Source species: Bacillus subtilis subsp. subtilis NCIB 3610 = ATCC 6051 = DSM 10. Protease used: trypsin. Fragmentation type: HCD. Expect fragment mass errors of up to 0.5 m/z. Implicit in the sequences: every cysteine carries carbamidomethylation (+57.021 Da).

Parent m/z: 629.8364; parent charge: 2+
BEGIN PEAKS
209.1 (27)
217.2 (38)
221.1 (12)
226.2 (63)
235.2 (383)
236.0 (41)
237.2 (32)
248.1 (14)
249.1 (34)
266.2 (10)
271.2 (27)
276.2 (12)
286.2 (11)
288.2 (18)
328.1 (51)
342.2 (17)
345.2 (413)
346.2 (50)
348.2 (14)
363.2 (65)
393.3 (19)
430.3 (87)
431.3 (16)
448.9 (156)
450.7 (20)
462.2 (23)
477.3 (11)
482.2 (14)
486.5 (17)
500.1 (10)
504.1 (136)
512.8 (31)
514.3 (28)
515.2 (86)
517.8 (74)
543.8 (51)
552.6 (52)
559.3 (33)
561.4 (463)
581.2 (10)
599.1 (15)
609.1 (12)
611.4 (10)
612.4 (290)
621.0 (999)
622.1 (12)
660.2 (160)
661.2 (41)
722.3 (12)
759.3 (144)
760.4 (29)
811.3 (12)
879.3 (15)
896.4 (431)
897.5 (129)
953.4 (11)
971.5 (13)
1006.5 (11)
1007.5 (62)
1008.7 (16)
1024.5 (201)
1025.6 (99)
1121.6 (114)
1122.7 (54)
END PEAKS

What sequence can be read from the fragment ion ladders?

The neutral mass calculated from the precursor m/z 629.8364 and charge 2+ is 1257.658 Da.

The y-ion series, read from the C-terminus, with a start of 19.018 (water plus a proton):
y 430.3: +411.3 = a gap (residues unknown)
y 559.3: +129.0 = E
y 660.2: +100.9 = T
y 759.3: +99.1 = V
y 896.4: +137.1 = H
y 1024.5: +128.1 = K/Q
y 1121.6: +97.1 = P
MH+ minus the last y ion: 137.1 = H

b fragments, read from the N-terminus, starting with one proton (1.007):
b2 235.2: +234.2 = a mass that would fit A + Y, or F + S, or H + P, or M(+15.99) + S
b3 363.2: +128.0 = K/Q

Sequence with mass gaps: HP(K/Q)HVTE[411.3].

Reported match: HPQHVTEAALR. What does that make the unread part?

AALR weighs 411.259, for the gap of 411.3.
Peptide mass: 1257.658 Da (calculated).

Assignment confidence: 99%
Fragment ions:
* 217.2 = b2-H2O+
* 235.2 = b2+
* 345.2 = b3-H2O+
* 363.2 = b3+
* 430.3 = y4+
* 431.3 = y4+ iso1
* 448.9 = y8++
* 512.8 = y9++
* 559.3 = y5+
* 561.4 = y10++
* 621.0 = parent-H2O++
* 660.2 = y6+
* 661.2 = y6+ iso1
* 759.3 = y7+
* 760.4 = y7+ iso1
* 896.4 = y8+
* 897.5 = y8+ iso1
* 1007.5 = y9-NH3+
* 1008.7 = y9-NH3+ iso1
* 1024.5 = y9+
* 1025.6 = y9+ iso1
* 1121.6 = y10+
* 1122.7 = y10+ iso1